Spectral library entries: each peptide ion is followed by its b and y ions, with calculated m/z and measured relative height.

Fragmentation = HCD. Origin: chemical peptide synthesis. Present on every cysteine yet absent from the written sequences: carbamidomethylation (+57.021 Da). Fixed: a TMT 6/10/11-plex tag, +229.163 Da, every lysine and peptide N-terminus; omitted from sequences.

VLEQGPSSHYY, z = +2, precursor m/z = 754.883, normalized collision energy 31
[
  Mz:182.081 I:4 ann:y1
  Mz:329.239 I:24 ann:b1
  Mz:345.145 I:12 ann:y2
  Mz:442.323 I:22 ann:b2
  Mz:482.203 I:22 ann:y3
  Mz:569.235 I:5 ann:y4
  Mz:571.365 I:53 ann:b3
  Mz:582.814 I:67 ann:b9^2+
  Mz:664.346 I:27 ann:b10^2+
  Mz:699.424 I:56 ann:b4
  Mz:753.320 I:8 ann:y6
  Mz:756.445 I:82 ann:b5
  Mz:810.342 I:8 ann:y7
  Mz:853.498 I:4 ann:b6
  Mz:938.400 I:2 ann:y8
  Mz:940.530 I:50 ann:b7
  Mz:1027.562 I:100 ann:b8
  Mz:1067.443 I:1 ann:y9
  Mz:1164.621 I:8 ann:b9
  Mz:1180.527 I:5 ann:y10
]

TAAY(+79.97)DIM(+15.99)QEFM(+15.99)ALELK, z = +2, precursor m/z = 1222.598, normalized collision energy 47
[
  Mz:331.218 I:95 ann:b1
  Mz:376.276 I:81 ann:y1
  Mz:402.255 I:100 ann:b2
  Mz:473.292 I:73 ann:b3
  Mz:489.360 I:51 ann:y2
  Mz:618.402 I:24 ann:y3
  Mz:716.322 I:22 ann:b4
  Mz:731.486 I:15 ann:y4
  Mz:802.524 I:16 ann:y5
  Mz:831.349 I:98 ann:b5
  Mz:944.433 I:23 ann:b6
  Mz:1091.468 I:2 ann:b7
]

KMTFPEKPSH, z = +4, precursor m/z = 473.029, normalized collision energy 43
[
  Mz:156.077 I:100 ann:y1
  Mz:243.109 I:20 ann:y2
  Mz:294.218 I:13 ann:b1^2+
  Mz:340.162 I:10 ann:y3
  Mz:359.738 I:15 ann:b2^2+
  Mz:410.262 I:39 ann:b3^2+
  Mz:483.796 I:25 ann:b4^2+
  Mz:517.318 I:7 ann:b7^3+
  Mz:532.322 I:2 ann:b5^2+
  Mz:587.428 I:5 ann:b1
  Mz:596.844 I:8 ann:b6^2+
  Mz:697.419 I:4 ann:y4
  Mz:718.469 I:2 ann:b2
  Mz:775.473 I:2 ann:b7^2+
  Mz:819.516 I:3 ann:b3
  Mz:923.515 I:1 ann:y6
  Mz:966.585 I:2 ann:b4
  Mz:1192.680 I:1 ann:b6
]

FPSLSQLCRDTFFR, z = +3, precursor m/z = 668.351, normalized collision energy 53
[
  Mz:175.119 I:84 ann:y1
  Mz:322.187 I:15 ann:y2
  Mz:377.239 I:100 ann:b1
  Mz:469.256 I:7 ann:y3
  Mz:474.291 I:8 ann:b2
  Mz:561.323 I:42 ann:b3
  Mz:570.303 I:27 ann:y4
  Mz:674.407 I:9 ann:b4
  Mz:685.330 I:6 ann:y5
  Mz:761.440 I:3 ann:b5
  Mz:765.380 I:2 ann:y12^2+
  Mz:889.498 I:1 ann:b6
]

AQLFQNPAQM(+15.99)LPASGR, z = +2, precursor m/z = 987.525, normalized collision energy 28
[
  Mz:175.119 I:15 ann:y1
  Mz:232.140 I:13 ann:y2
  Mz:301.207 I:51 ann:b1
  Mz:319.172 I:16 ann:y3
  Mz:390.210 I:6 ann:y4
  Mz:429.266 I:60 ann:b2
  Mz:487.262 I:100 ann:y5
  Mz:542.350 I:67 ann:b3
  Mz:600.346 I:18 ann:y6
  Mz:689.418 I:56 ann:b4
  Mz:747.382 I:11 ann:y7
  Mz:817.477 I:61 ann:b5
  Mz:837.425 I:5 ann:y15^2+
  Mz:875.440 I:9 ann:y8
  Mz:931.520 I:94 ann:b6
  Mz:1028.573 I:7 ann:b7
  Mz:1043.530 I:51 ann:y10
  Mz:1099.610 I:13 ann:b8
  Mz:1157.573 I:23 ann:y11
  Mz:1227.668 I:10 ann:b9
  Mz:1285.632 I:14 ann:y12
  Mz:1374.704 I:8 ann:b10
  Mz:1432.700 I:13 ann:y13
  Mz:1487.788 I:15 ann:b11
]

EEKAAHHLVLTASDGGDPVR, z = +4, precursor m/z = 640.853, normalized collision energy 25
[
  Mz:371.240 I:28 ann:y3
  Mz:421.240 I:50 ann:b7^3+
  Mz:458.935 I:88 ann:b8^3+
  Mz:491.957 I:100 ann:b9^3+
  Mz:529.652 I:66 ann:b10^3+
  Mz:543.289 I:3 ann:y5
  Mz:562.827 I:31 ann:b6^2+
  Mz:563.335 I:31 ann:b11^3+
  Mz:587.014 I:22 ann:b12^3+
  Mz:600.310 I:22 ann:y6
  Mz:616.024 I:12 ann:b13^3+
  Mz:631.356 I:16 ann:b7^2+
  Mz:654.367 I:31 ann:b14^3+
  Mz:673.374 I:6 ann:b15^3+
  Mz:687.898 I:9 ann:b8^2+
  Mz:692.381 I:3 ann:b16^3+
  Mz:715.337 I:16 ann:y7
  Mz:718.878 I:6 ann:y14^2+
  Mz:730.723 I:31 ann:b17^3+
  Mz:737.433 I:6 ann:b9^2+
  Mz:793.975 I:6 ann:b10^2+
  Mz:802.369 I:41 ann:y8
  Mz:873.406 I:28 ann:y9
  Mz:974.454 I:41 ann:y10
  Mz:1087.538 I:38 ann:y11
  Mz:1186.606 I:28 ann:y12
  Mz:1299.690 I:3 ann:y13
]

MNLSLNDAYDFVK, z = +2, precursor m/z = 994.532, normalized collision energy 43
[
  Mz:361.211 I:53 ann:b1
  Mz:376.276 I:78 ann:y1
  Mz:475.254 I:100 ann:b2
  Mz:475.344 I:21 ann:y2
  Mz:588.338 I:42 ann:b3
  Mz:622.413 I:42 ann:y3
  Mz:657.351 I:12 ann:y9^2+
  Mz:675.370 I:47 ann:b4
  Mz:737.440 I:11 ann:y4
  Mz:788.454 I:12 ann:b5
  Mz:900.503 I:5 ann:y5
  Mz:902.497 I:10 ann:b6
  Mz:971.540 I:11 ann:y6
  Mz:1017.524 I:32 ann:b7
  Mz:1088.561 I:8 ann:b8
  Mz:1366.651 I:9 ann:b10
]

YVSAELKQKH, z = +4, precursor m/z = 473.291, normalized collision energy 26
[
  Mz:156.077 I:31 ann:y1
  Mz:257.171 I:2 ann:y2^2+
  Mz:321.200 I:4 ann:y3^2+
  Mz:333.555 I:7 ann:y4^3+
  Mz:371.250 I:19 ann:y5^3+
  Mz:393.234 I:4 ann:b1
  Mz:414.264 I:3 ann:y6^3+
  Mz:437.943 I:2 ann:y7^3+
  Mz:466.954 I:2 ann:y8^3+
  Mz:492.302 I:6 ann:b2
  Mz:499.829 I:18 ann:y4^2+
  Mz:499.977 I:2 ann:y9^3+
  Mz:513.335 I:8 ann:y2
  Mz:556.371 I:12 ann:y5^2+
  Mz:579.029 I:100 ann:b9^3+
  Mz:620.893 I:7 ann:y6^2+
  Mz:625.381 I:14 ann:b7^2+
  Mz:641.393 I:6 ann:y3
  Mz:650.371 I:12 ann:b4
  Mz:656.411 I:3 ann:y7^2+
  Mz:689.411 I:4 ann:b8^2+
  Mz:699.927 I:3 ann:y8^2+
  Mz:749.461 I:1 ann:y9^2+
  Mz:779.414 I:18 ann:b5
]

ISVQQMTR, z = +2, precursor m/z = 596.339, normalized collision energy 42
[
  Mz:175.119 I:100 ann:y1
  Mz:276.167 I:18 ann:y2
  Mz:343.254 I:52 ann:b1
  Mz:407.207 I:12 ann:y3
  Mz:425.216 I:2 ann:y7^2+
  Mz:430.286 I:75 ann:b2
  Mz:529.355 I:79 ann:b3
  Mz:535.266 I:11 ann:y4
  Mz:657.413 I:69 ann:b4
  Mz:663.324 I:10 ann:y5
  Mz:762.393 I:9 ann:y6
  Mz:785.472 I:35 ann:b5
  Mz:849.425 I:44 ann:y7
  Mz:916.512 I:7 ann:b6
]

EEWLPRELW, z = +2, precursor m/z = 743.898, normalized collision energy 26
[
  Mz:205.097 I:16 ann:y1
  Mz:318.181 I:10 ann:y2
  Mz:359.213 I:30 ann:b1
  Mz:488.255 I:48 ann:b2
  Mz:520.790 I:32 ann:b6^2+
  Mz:585.311 I:43 ann:b7^2+
  Mz:641.853 I:81 ann:b8^2+
  Mz:674.335 I:29 ann:b3
  Mz:700.378 I:46 ann:y5
  Mz:787.419 I:100 ann:b4
  Mz:813.462 I:16 ann:y6
  Mz:999.541 I:48 ann:y7
  Mz:1128.584 I:29 ann:y8
]

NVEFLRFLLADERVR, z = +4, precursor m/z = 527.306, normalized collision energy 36
[
  Mz:175.119 I:4 ann:y1
  Mz:215.648 I:5 ann:y3^2+
  Mz:274.187 I:2 ann:y2
  Mz:280.169 I:100 ann:y4^2+
  Mz:344.213 I:2 ann:b1
  Mz:443.282 I:3 ann:b2
  Mz:486.285 I:1 ann:y8^2+
  Mz:494.793 I:2 ann:b6^2+
  Mz:512.300 I:4 ann:y12^3+
  Mz:559.819 I:3 ann:y9^2+
  Mz:568.327 I:2 ann:b7^2+
  Mz:572.324 I:5 ann:b3
  Mz:611.679 I:2 ann:b13^3+
  Mz:624.869 I:3 ann:b8^2+
  Mz:681.411 I:3 ann:b9^2+
  Mz:716.929 I:1 ann:b10^2+
  Mz:719.393 I:2 ann:b4
  Mz:774.443 I:35 ann:b11^2+
]